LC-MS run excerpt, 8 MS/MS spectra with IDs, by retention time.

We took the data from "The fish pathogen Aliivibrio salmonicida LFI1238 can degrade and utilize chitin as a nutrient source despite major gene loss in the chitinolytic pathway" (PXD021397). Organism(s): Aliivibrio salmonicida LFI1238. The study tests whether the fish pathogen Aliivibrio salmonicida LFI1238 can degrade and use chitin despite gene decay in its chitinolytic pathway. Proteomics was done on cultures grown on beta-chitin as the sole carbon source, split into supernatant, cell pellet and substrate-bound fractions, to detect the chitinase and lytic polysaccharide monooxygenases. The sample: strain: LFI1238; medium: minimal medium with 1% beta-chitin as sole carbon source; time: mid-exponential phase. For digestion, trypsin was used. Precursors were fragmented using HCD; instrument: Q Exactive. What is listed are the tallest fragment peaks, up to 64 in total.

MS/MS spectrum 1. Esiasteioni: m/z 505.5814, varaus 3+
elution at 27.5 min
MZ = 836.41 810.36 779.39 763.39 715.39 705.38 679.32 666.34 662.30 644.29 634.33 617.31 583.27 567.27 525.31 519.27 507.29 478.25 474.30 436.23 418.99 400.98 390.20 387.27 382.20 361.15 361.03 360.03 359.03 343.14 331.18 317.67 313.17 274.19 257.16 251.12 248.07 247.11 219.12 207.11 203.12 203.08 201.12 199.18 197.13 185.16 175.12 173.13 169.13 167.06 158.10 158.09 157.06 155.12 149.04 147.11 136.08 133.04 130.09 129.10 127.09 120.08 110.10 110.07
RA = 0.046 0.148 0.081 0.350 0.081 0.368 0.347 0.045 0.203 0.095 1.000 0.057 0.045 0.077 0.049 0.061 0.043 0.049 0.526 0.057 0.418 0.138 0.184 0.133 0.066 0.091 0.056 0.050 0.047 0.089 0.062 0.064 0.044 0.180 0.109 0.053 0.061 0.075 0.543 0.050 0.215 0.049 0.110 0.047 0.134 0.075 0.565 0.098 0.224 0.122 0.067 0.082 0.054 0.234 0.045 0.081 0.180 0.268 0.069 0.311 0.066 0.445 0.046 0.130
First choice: KAMFSNMAC(cam)SLVR, probability 0.99
Calculated monoisotopic mass: 1513.7204 Da
Cleavages seen: 9 of 12
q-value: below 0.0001
Taxon: Aliivibrio salmonicida
Fragment annotation:
175.12  y1
274.19  y2
387.27  y3
474.30  y4
634.33  y5
317.67  y5²⁺
705.38  y6
836.41  y7
331.18  b3
478.25  b4
679.32  b6
810.36  b7
158.09  y1-NH3
257.16  y2-NH3
617.31  y5-NH3
313.17  b3-H2O
662.30  b6-NH3
173.13  int(SL-CO)
201.12  int(SL)
203.08  int(AM)
248.07  int(C(cam)S)
343.14  int(C(cam)SL-H2O)
361.15  int(C(cam)SL)
120.08  imm F
133.04  imm C(cam)
Another precursor seems to contribute: M(ox)VPVMFNR, 2+, precursor 505.25. Ions: b2 247.11, y3 436.23, y4 567.27, y5 666.34, y6 763.39

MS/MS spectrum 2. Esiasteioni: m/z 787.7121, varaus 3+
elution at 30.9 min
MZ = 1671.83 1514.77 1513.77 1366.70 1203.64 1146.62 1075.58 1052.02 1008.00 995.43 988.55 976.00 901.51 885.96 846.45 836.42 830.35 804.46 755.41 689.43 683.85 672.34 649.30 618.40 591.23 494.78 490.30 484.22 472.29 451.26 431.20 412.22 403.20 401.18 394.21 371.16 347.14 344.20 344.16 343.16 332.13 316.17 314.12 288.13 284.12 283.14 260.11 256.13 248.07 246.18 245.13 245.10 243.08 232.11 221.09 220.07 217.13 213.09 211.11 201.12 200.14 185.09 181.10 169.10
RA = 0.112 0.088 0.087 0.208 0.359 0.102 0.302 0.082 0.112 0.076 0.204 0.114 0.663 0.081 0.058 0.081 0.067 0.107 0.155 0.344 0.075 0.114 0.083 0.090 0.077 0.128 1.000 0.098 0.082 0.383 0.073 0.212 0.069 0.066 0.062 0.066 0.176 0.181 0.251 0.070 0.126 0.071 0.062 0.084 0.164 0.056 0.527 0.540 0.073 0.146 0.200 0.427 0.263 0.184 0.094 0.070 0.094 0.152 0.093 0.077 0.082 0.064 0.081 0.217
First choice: VC(cam)SPM(ox)VGTFYGASSPDAKPFVK, probability 0.99
Calculated monoisotopic mass: 2360.1181 Da
Cleavages seen: 16 of 21
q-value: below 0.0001
Taxon: Aliivibrio salmonicida
Fragment annotation:
246.18  y2
490.30  y4
618.40  y5
689.43  y6
804.46  y7
901.51  y8
451.26  y8²⁺
988.55  y9
494.78  y9²⁺
1075.58  y10
1146.62  y11
1203.64  y12
1366.70  y13
683.85  y13²⁺
1513.77  y14
1671.83  y16
836.42  y16²⁺
885.96  y17²⁺
1008.00  y19²⁺
672.34  y19³⁺
260.11  b2
347.14  b3
591.23  b5
995.43  b9
472.29  y4-H2O
976.00  y19-CH4SO²⁺
830.35  b8-H2O
232.11  a2
185.09  int(SP)
200.14  int(AK)
213.09  int(PD)
217.13  int(PF-CO)
220.07  int(C(cam)S-CO)
221.09  int(YG)
245.10  int(PM(ox))
245.13  int(PF)
248.07  int(C(cam)S)
284.12  int(PDA)
314.12  int(SPM(ox)-H2O)
332.13  int(SPM(ox))
343.16  int(ASSP)
344.16  int(PM(ox)V)
344.20  int(PFV)
371.16  int(SPDA)
401.18  int(PM(ox)VG)
412.22  int(PDAK)
431.20  int(SPM(ox)V)
649.30  int(PM(ox)VGTF)
1514.77  y14 M+1

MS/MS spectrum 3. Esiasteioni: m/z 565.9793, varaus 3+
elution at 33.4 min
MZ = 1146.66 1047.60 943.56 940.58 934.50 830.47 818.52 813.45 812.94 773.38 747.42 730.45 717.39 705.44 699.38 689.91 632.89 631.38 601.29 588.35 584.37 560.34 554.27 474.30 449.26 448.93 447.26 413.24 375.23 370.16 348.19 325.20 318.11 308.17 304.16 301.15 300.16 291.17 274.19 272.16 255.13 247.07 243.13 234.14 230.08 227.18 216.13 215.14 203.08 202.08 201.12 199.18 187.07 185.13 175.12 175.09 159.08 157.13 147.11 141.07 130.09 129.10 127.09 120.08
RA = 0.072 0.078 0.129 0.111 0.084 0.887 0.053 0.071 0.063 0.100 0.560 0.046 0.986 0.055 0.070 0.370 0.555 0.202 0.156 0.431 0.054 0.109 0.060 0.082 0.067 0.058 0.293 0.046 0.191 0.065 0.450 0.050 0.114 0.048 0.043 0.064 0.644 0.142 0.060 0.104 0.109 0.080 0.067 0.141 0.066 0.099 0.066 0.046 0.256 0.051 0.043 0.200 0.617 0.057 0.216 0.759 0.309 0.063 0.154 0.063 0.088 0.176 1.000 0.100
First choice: AMDNPARPLVAIVGGSK, probability 0.99
Calculated monoisotopic mass: 1694.9138 Da
Cleavages seen: 14 of 16
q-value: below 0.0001
Taxon: Aliivibrio salmonicida
Fragment annotation:
147.11  y1
234.14  y2
291.17  y3
348.19  y4
447.26  y5
560.34  y6
631.38  y7
730.45  y8
940.58  y10
584.37  y12²⁺
632.89  y13²⁺
689.91  y14²⁺
747.42  y15²⁺
812.94  y16²⁺
203.08  b2
318.11  b3
129.10  y1-H2O
130.09  y1-NH3
216.13  y2-H2O
272.16  y6-NH3²⁺
370.16  b7-NH3²⁺
175.09  a2
202.08  int(GGS)
301.15  int(VGGS)
325.20  int(PAR)
813.45  y16²⁺ M+1

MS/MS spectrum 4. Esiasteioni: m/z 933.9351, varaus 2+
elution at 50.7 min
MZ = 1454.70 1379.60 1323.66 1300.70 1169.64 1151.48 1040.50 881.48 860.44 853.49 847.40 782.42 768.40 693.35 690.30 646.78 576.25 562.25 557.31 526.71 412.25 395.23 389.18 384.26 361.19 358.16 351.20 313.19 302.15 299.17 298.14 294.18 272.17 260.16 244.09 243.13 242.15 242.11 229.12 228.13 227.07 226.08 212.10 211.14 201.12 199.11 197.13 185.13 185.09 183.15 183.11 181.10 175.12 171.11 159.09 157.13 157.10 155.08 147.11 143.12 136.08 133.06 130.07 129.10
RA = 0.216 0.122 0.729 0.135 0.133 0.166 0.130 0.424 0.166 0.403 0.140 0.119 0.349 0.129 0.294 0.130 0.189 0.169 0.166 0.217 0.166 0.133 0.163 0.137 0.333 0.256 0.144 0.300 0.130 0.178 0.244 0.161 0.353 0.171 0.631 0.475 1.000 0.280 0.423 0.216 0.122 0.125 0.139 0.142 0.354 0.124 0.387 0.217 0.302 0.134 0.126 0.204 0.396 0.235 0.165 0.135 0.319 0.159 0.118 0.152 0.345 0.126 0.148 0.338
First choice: SPGFYTM(ox)HDVLDLDQI, probability 0.90
Calculated monoisotopic mass: 1865.8506 Da
Cleavages seen: 7 of 15
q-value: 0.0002
Taxon: Aliivibrio salmonicida
Fragment annotation:
260.16  y2
185.09  b2
242.11  b3
389.18  b4
526.71  b9²⁺
1151.48  b10
576.25  b10²⁺
1379.60  b12
690.30  b12²⁺
242.15  y2-H2O
243.13  y2-NH3
358.16  y3-NH3
157.10  a2
361.19  a4
302.15  int(PGF)
136.08  imm Y

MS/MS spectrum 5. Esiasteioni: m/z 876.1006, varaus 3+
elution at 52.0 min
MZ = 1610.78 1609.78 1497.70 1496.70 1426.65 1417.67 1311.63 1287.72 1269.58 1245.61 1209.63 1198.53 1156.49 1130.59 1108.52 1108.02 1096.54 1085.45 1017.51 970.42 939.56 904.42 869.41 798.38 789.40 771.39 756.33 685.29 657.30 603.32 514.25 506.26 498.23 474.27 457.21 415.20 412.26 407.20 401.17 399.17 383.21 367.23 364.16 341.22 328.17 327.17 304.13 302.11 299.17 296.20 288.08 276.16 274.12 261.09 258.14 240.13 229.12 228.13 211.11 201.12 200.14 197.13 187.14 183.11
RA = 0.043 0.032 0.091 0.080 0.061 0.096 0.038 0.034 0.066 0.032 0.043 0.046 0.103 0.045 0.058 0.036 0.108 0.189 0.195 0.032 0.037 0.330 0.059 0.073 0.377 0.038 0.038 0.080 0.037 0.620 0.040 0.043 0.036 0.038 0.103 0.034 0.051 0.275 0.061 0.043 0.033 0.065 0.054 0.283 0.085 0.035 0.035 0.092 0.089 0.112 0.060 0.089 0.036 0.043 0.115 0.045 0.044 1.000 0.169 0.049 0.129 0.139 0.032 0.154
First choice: LNIAPEHTGYIGDDLIDWPVMEK, probability 0.99
Calculated monoisotopic mass: 2625.2785 Da
Cleavages seen: 14 of 22
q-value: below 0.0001
Taxon: Aliivibrio salmonicida
Fragment annotation:
276.16  y2
407.20  y3
506.26  y4
603.32  y5
789.40  y6
904.42  y7
1017.51  y8
1130.59  y9
1245.61  y10
1417.67  y12
1108.02  y19²⁺
228.13  b2
341.22  b3
412.26  b4
1096.54  b10
1209.63  b11
1496.70  b14
1609.78  b15
258.14  y2-H2O
771.39  y6-H2O
211.11  b2-NH3
200.14  a2
197.13  int(PV)
201.12  int(DL-CO)
229.12  int(DL)
261.09  int(ME)
274.12  int(DW-CO)
288.08  int(GDD)
299.17  int(NIA)
302.11  int(DW)
328.17  int(PVM)
364.16  int(PEH)
383.21  int(WPV)
399.17  int(DWP)
401.17  int(IGDD)
415.20  int(IDW)
457.21  int(PVME)
498.23  int(DWPV)
514.25  int(WPVM)
685.29  int(PEHTGY)
1108.52  y19²⁺ M+1
1497.70  b14 M+1
1610.78  b15 M+1

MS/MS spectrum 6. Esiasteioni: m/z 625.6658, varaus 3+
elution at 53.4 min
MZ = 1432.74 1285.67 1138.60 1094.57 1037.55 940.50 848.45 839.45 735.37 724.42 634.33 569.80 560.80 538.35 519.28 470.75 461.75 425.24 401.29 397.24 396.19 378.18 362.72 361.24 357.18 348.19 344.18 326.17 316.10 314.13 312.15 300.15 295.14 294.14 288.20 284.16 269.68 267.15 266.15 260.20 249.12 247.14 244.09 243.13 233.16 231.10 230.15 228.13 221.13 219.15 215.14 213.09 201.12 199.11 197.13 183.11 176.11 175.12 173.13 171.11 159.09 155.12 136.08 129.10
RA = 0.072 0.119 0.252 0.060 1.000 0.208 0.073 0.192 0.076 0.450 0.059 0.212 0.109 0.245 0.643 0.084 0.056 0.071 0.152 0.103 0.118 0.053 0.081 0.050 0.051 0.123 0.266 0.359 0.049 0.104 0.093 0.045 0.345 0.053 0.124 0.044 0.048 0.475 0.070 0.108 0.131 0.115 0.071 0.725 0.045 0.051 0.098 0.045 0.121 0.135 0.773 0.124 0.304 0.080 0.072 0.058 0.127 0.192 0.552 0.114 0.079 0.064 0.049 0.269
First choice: LETVFFTPTDWHLLR, probability 0.99
Calculated monoisotopic mass: 1873.9727 Da
Cleavages seen: 13 of 14
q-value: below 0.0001
Taxon: Aliivibrio salmonicida
Fragment annotation:
175.12  y1
288.20  y2
401.29  y3
538.35  y4
269.68  y4²⁺
724.42  y5
362.72  y5²⁺
839.45  y6
940.50  y7
470.75  y7²⁺
1037.55  y8
519.28  y8²⁺
1138.60  y9
569.80  y9²⁺
1285.67  y10
1432.74  y11
243.13  b2
344.18  b3
461.75  y7-H2O²⁺
560.80  y9-H2O²⁺
634.33  y10-H2O²⁺
326.17  b3-H2O
425.24  b4-H2O
215.14  a2
171.11  int(TP-CO)
173.13  int(TV-CO)
183.11  int(TV-H2O)
199.11  int(TP)
201.12  int(TV)
213.09  int(ET-H2O)
219.15  int(VF-CO)
221.13  int(FT-CO)
231.10  int(ET)
247.14  int(VF)
249.12  int(FT)
267.15  int(FF-CO)
295.14  int(FF)
300.15  int(TPT)
314.13  int(PTD)
348.19  int(TVF)
378.18  int(FFT-H2O)
396.19  int(FFT)
159.09  imm W

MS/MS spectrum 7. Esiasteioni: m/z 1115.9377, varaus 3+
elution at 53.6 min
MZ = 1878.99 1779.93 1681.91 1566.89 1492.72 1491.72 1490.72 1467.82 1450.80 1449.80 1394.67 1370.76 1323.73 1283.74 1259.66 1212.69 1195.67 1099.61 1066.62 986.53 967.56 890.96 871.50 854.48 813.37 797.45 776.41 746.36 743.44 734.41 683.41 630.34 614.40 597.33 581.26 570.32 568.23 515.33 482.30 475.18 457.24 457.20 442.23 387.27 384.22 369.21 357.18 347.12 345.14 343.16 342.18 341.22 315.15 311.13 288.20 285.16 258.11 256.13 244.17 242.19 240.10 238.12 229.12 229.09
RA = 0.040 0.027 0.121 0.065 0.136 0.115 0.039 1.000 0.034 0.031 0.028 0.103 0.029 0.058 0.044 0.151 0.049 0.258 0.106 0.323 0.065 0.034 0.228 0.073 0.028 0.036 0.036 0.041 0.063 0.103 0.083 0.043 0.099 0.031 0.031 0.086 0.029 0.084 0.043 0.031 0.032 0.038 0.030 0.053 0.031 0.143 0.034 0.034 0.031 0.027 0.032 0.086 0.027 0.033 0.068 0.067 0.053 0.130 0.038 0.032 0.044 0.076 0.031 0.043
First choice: IKEQAINGLVEQNNIDVPSALIDQEVQVLR, probability 0.99
Calculated monoisotopic mass: 3344.7940 Da
Cleavages seen: 24 of 29
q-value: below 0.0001
Taxon: Aliivibrio salmonicida
Fragment annotation:
288.20  y2
387.27  y3
515.33  y4
614.40  y5
743.44  y6
871.50  y7
986.53  y8
1099.61  y9
1212.69  y10
1283.74  y11
1370.76  y12
1467.82  y13
734.41  y13²⁺
1566.89  y14
1681.91  y15
242.19  b2
570.32  b5
683.41  b6
797.45  b7
854.48  b8
967.56  b9
1066.62  b10
1195.67  b11
1323.73  b12
776.41  b14²⁺
1779.93  b16
1878.99  b17
1449.80  y13-H2O
229.09  int(NN)
229.12  int(VE)
238.12  int(PSA-H2O)
240.10  int(EQ-H2O)
256.13  int(PSA)
258.11  int(EQ)
285.16  int(ING)
341.22  int(QVL)
342.18  int(NNI)
343.16  int(NID)
357.18  int(VEQ)
369.21  int(PSAL)
384.22  int(NGLV)
442.23  int(EQAI)
457.20  int(NNID)
457.24  int(KEQA)
482.30  int(PSALI)
597.33  int(PSALID)
1450.80  y13-H2O M+1

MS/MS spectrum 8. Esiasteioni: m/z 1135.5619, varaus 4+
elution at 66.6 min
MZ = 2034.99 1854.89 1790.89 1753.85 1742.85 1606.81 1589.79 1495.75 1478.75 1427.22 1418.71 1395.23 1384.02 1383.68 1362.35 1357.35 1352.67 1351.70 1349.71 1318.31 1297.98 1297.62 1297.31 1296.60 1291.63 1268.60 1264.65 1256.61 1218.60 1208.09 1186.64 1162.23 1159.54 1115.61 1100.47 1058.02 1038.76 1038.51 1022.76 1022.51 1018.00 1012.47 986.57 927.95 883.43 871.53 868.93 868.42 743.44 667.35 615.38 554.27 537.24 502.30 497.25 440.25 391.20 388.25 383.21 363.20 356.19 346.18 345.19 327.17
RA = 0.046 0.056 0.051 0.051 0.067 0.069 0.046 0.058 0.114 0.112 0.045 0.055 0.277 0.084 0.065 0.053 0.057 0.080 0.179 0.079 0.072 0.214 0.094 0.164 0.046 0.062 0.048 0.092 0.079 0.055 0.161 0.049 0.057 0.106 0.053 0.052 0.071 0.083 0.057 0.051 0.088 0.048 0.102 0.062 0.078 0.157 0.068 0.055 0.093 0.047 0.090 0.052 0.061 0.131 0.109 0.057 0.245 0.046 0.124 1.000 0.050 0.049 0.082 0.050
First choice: YAGVPVWNGLTDEFHPTQILADFLTM(ox)QEYAEDKQLNQIK, probability 0.90
Calculated monoisotopic mass: 4538.2104 Da
Cleavages seen: 18 of 38
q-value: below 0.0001
Taxon: Aliivibrio salmonicida
Fragment annotation:
388.25  y3
502.30  y4
615.38  y5
743.44  y6
871.53  y7
986.57  y8
1115.61  y9
1186.64  y10
1349.71  y11
1478.75  y12
1606.81  y13
1753.85  y14
1854.89  y15
927.95  y15²⁺
1058.02  y17²⁺
1427.22  y24²⁺
1495.75  y25²⁺
1318.31  y33³⁺
1383.68  y35³⁺
391.20  b4
1589.79  y13-NH3
868.42  y14-H2O²⁺
1790.89  y15-CH4SO
1395.23  y24-CH4SO²⁺
1418.71  y24-NH3²⁺
363.20  a4
327.17  int(PTQ)
356.19  int(QLN)
383.21  int(PVW)
440.25  int(PTQI)
497.25  int(PVWN)
554.27  int(PVWNG)
667.35  int(PVWNGL)
868.93  y14-H2O²⁺ M+1
1384.02  y35³⁺ M+1